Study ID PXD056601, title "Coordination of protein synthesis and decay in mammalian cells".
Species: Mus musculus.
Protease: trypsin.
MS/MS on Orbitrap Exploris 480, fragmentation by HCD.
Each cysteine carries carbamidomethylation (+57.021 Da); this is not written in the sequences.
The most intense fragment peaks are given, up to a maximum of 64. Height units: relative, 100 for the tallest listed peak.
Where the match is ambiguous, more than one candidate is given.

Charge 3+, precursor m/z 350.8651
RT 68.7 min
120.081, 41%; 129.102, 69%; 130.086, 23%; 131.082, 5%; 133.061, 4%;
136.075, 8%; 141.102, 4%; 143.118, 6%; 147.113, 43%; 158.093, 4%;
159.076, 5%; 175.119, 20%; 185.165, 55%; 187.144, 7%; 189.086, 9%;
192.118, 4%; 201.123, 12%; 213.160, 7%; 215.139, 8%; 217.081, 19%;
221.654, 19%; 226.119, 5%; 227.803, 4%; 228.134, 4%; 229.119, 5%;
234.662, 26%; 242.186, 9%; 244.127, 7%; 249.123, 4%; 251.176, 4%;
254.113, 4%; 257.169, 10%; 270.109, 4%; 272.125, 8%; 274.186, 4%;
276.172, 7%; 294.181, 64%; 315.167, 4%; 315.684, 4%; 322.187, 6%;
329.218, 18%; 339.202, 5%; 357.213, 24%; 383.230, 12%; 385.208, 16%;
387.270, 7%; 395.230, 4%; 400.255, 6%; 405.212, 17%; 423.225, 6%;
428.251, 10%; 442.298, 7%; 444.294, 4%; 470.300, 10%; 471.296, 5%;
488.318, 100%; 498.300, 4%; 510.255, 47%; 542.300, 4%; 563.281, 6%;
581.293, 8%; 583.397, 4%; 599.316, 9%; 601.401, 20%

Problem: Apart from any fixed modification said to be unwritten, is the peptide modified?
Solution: None to report.

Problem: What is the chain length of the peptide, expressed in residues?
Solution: 9 amino acid residues.

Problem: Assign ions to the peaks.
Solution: 147.113 (y1), 294.181 (y2), 423.225 (y3), 510.255 (y4), 581.293 (y5), 242.186 (b2), 357.213 (b3), 470.300 (b4), 129.102 (y1-H2O), 130.086 (y1-NH3), 276.172 (y2-H2O), 405.212 (y3-H2O), 563.281 (y5-H2O), 339.202 (b3-H2O), 329.218 (a3), 428.251 (internal KDIA), 120.081 (F immonium)

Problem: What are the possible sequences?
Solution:
1) LKDIASEFK - almost certain, 99%